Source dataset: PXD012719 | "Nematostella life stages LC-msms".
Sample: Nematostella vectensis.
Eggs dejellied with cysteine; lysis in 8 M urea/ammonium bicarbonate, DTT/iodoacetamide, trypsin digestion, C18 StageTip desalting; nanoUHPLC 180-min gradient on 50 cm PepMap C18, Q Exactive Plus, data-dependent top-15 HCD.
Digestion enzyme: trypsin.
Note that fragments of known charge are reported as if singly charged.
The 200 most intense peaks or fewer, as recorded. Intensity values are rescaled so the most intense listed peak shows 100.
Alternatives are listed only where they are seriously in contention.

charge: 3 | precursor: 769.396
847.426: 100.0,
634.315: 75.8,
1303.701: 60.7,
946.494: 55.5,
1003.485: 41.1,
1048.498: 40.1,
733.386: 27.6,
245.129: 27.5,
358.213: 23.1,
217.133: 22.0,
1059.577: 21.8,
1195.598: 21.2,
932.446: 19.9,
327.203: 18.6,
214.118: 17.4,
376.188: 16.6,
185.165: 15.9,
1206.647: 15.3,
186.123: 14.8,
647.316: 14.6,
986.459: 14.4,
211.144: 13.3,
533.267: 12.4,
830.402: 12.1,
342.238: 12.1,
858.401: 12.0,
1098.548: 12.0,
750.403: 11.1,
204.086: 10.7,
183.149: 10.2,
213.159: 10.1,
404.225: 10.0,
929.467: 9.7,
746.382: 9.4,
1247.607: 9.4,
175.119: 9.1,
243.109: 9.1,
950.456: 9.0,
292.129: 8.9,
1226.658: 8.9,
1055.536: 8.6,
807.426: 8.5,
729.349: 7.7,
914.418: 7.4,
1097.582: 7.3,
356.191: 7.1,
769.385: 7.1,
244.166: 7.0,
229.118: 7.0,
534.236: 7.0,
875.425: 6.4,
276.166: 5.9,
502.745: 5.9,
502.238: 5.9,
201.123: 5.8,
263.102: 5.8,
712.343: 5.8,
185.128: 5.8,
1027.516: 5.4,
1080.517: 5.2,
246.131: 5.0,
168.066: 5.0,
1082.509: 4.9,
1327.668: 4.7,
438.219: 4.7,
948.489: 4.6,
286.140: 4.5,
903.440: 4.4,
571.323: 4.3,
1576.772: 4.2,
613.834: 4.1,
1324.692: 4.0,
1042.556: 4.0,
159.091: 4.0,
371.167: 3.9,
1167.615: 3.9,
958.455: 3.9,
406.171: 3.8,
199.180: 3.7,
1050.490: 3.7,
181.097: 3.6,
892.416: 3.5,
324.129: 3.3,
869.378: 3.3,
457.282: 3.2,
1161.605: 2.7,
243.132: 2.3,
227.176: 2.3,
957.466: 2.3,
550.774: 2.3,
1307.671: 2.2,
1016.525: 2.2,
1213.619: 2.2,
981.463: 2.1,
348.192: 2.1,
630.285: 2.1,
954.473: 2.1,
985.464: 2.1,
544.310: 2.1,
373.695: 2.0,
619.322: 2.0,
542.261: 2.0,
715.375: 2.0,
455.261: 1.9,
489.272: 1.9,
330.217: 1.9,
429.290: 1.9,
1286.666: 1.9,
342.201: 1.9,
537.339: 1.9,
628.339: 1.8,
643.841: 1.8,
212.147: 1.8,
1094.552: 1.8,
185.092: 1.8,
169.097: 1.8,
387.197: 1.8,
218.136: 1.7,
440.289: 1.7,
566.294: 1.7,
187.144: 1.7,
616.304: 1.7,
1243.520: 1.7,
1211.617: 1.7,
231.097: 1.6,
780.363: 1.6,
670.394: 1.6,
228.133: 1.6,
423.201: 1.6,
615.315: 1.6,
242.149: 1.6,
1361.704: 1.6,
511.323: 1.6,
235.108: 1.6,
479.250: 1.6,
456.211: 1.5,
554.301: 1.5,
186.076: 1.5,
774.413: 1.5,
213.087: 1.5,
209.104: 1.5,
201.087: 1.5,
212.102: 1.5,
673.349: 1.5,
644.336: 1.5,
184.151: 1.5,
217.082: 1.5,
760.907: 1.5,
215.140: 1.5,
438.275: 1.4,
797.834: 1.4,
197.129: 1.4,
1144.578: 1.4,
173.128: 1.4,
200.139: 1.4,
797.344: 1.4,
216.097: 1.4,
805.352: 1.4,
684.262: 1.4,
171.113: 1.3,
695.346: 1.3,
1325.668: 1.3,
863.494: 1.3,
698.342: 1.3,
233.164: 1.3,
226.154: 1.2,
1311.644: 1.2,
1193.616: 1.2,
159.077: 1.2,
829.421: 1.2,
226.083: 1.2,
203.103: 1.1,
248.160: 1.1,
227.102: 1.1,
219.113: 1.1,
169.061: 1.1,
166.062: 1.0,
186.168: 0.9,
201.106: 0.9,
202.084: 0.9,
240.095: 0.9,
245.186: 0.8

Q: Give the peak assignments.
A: 175.119 [y1 +R], 276.166 [y2 +T], 404.225 [y3 +Q], 533.267 [y4 +E], 634.315 [y5 +T], 733.386 [y6 +V], 847.426 [y7 +N], 946.494 [y8 +V], 1059.577 [y9 +L], 1206.647 [y10 +F], 1303.701 [y11 +P], 292.129 [b2 +YQ], 406.171 [b3 +N], 534.236 [b4 +Q], 647.316 [b5 +L], 746.382 [b6 +V], 875.425 [b7 +E], 932.446 [b8 +G], 1003.485 [b9 +A], 1247.607 [b11 +PF], 387.197 [y3-17], 616.304 [y5-18], 715.375 [y6-18], 829.421 [y7-18], 830.402 [y7-17], 929.467 [y8-17], 1042.556 [y9-17], 1286.666 [y11-17], 643.841 [y11-17^2+], 630.285 [b5-17], 729.349 [b6-17], 858.401 [b7-17], 986.459 [b9-17], 619.322 [a5], 169.097 [int(AP)], 173.128 [int(VT-28)], 185.165 [int(LV-28)], 186.123 [int(VN-28)], 201.123 [int(VT)], 203.103 [int(TE-28)], 213.087 [int(TE-18)], 213.159 [int(LV)], 214.118 [int(VN)], 217.133 [int(PF-28)], 229.118 [int(VE)], 231.097 [int(TE)], 242.149 [int(QL)], 243.109 [int(QN)], 245.129 [int(PF)], 286.140 [int(VEG)], 327.203 [int(LVN)], 342.201 [int(LVE)], 356.191 [int(NQL)], 358.213 [int(PFL)], 371.167 [int(QNQ)], 455.261 [int(NQLV)], 457.282 [int(PFLV)], 571.323 [int(PFLVN)], 670.394 [int(PFLVNV)], 186.168 [int(LV-28) M+1], 218.136 [int(PF-28) M+1], 246.131 [int(PF) M+1]

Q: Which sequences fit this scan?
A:
  YQNQLVEGAPFLVNVTEQTR, probability 99%

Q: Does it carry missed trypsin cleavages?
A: No site was missed.

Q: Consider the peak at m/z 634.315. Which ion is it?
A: m/z 634.315 is assigned as y5, that is, the last 5 residues (TEQTR), charge 1+.

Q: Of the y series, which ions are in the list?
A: y1, y2, y3, y4, y5, y6, y7, y8, y9, y10 and y11.

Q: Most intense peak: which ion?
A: m/z 847.426 = y7; the last 7 residues (NVTEQTR), charge 1+.